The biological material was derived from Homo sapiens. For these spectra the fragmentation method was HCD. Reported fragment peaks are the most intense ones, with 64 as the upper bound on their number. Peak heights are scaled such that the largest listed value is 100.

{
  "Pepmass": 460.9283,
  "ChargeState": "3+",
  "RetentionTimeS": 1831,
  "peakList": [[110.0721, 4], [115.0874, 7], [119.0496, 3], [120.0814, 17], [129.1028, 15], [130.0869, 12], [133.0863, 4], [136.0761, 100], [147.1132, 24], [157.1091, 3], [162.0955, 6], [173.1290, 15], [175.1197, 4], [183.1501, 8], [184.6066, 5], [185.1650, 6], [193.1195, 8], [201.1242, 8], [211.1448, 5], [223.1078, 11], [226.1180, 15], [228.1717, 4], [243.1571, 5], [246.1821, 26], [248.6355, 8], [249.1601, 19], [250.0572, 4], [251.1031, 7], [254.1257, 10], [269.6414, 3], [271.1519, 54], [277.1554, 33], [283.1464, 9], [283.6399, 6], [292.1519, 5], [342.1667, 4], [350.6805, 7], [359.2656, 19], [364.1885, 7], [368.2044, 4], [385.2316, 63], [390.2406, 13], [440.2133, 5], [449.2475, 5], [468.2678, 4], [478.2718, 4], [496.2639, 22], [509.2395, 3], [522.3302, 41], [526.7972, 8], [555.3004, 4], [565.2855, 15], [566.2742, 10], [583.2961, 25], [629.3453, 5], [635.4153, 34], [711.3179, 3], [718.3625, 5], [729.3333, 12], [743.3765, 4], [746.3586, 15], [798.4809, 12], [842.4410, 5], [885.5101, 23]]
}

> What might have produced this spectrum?
RNPQSYLYLVK
Confidence in the match: secure, 99%

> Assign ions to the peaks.
136.0761 immonium Y, 271.1519 b2, 522.3302 y4, 635.4153 y5, 277.1554 internal YL, 246.1821 y2, 583.2961 b5, 147.1132 y1, 885.5101 y7, 496.2639 b4, 359.2656 y3, 249.1601 internal YL-CO, 129.1028 y1-H2O, 226.1180 internal PQ, 746.3586 b6, 565.2855 b5-H2O, 390.2406 internal LYL, 729.3333 b6-NH3, 798.4809 y6, 130.0869 y1-NH3, 223.1078 internal SY-CO, 254.1257 b2-NH3, 566.2742 b5-NH3, 283.1464 b5-H2O(2+), 248.6355 b4(2+), 364.1885 internal SYL, 251.1031 internal SY, 283.6399 b5-NH3(2+), 243.1571 a2, 184.6066 b3(2+), 718.3625 a6, 292.1519 b5(2+), 368.2044 b3, 468.2678 a4, 555.3004 a5, 228.1717 y2-H2O

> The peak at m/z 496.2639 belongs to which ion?
Peak m/z 496.2639 -> b4: the first 4 residues (RNPQ), charge 1+.

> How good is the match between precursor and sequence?
That is an error of +5.0 ppm, since the calculated m/z is 460.9260.